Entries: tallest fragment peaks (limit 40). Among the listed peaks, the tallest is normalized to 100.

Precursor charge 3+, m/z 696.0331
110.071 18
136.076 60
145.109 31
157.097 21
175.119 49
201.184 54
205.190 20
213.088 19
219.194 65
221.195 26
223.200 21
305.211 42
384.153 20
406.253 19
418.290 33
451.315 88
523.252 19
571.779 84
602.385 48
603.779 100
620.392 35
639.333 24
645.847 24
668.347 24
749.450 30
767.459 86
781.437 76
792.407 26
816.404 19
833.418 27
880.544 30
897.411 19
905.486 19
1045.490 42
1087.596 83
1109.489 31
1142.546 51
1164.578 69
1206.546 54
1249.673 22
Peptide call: (itraq8)-TITFIPPDGEFELM(ox)R
Reliability: 99%
Close rivals: -
Modifications: an iTRAQ 8-plex tag on the N-terminus and oxidation on M14
Molecular formula: C88[13C]7H148N21[15N]O28S
Theoretical neutral mass: 2085.0759 Da
Error: +0.7 ppm
Intensity explained: 46%
Cleavages seen: 7 of 14
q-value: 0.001
Protein's organism: Phaeodactylum tricornutum
Order not shown by the fragments: T1-I2, P7-D8, G9-M14
Peak labels:
175.12: y1
897.41: y7
1109.49: y9
1206.55: y10
603.78: y10++
523.25: y13+++
620.39: b3
767.46: b4
880.54: b5
833.42: y7-CH4SO
1045.49: y9-CH4SO
1142.55: y10-CH4SO
571.78: y10-CH4SO++
602.39: b3-H2O
749.45: b4-H2O
305.21: cleaved tag

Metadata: Sample: Phaeodactylum tricornutum. Experimental condition: material: cells. Proteins were subjected to digestion with trypsin. MS/MS acquired on LTQ Orbitrap Velos.